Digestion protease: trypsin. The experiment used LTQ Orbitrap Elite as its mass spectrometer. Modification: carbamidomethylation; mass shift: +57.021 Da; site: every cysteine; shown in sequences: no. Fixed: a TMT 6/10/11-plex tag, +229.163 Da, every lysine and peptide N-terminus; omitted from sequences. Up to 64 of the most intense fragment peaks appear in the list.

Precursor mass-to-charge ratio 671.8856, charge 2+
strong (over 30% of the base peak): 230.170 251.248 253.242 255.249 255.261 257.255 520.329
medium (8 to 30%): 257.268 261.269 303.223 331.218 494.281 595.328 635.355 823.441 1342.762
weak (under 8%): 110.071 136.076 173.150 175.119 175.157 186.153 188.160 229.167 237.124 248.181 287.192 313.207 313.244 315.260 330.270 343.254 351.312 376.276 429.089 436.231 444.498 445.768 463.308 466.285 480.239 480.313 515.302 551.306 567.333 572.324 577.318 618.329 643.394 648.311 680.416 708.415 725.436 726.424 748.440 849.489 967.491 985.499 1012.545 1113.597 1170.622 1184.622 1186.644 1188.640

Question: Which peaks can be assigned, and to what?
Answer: y1 = 376.28, y2 = 463.31, y3 = 520.33, y4 = 635.36, y5 = 748.44, y6 = 849.49, y7 = 1012.55, b1 = 331.22, b2 = 494.28, b3 = 595.33, b4 = 708.42, b5 = 823.44, b7 = 967.49, y4-NH3 = 618.33, b3-H2O = 577.32, a1 = 303.22, a2 = 466.29, a3 = 567.33, a4 = 680.42, p = 1342.76, imm Y = 136.08, whole tag = 230.17

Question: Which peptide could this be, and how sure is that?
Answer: TYTLN(deam)GSK (confidence 0.99)

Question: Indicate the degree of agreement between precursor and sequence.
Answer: The deviation from the calculated m/z of 671.8846 is +1.5 ppm.

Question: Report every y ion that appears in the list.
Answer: y1, y2, y3, y4, y5, y6 and y7.